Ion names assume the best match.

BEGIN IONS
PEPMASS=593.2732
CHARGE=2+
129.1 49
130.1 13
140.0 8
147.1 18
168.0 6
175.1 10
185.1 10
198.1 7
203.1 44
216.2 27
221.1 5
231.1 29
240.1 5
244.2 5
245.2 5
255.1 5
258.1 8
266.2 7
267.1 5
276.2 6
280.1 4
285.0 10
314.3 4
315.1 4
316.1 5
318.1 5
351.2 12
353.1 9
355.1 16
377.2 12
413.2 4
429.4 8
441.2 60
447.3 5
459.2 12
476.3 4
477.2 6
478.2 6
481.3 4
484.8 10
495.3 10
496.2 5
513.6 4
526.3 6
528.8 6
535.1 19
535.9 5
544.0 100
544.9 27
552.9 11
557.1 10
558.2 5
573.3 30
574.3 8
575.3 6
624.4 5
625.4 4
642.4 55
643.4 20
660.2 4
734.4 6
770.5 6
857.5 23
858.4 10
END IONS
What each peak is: y1 (147.1); y2 (276.2); y3 (377.2); y4 (476.3); b2 (231.1); b3 (318.1); y1-H2O (129.1); y2-H2O (258.1); y4-NH3 (459.2); y6-H3PO4 (642.4); y7-H3PO4 (770.5); y8-H3PO4 (857.5); b5-NH3 (526.3); a2 (203.1); y8-H3PO4^2+ or b4-NH3 (429.4); prec-H3PO4^2+ (544.0); y8-H3PO4 isotope (858.4)
Putative peptide: TESKPS(ph)VTEK
Reliability: good, 95%
Protein: Microtubule-associated protein 1B (Map1b, P14873)
Protein's organism: Mus musculus
Observed mass: 1184.532 Da

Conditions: The origin of the sample is Mus musculus. Spectra from Orbitrap Fusion Lumos. The fragment scans are low resolution (about ±0.5 m/z).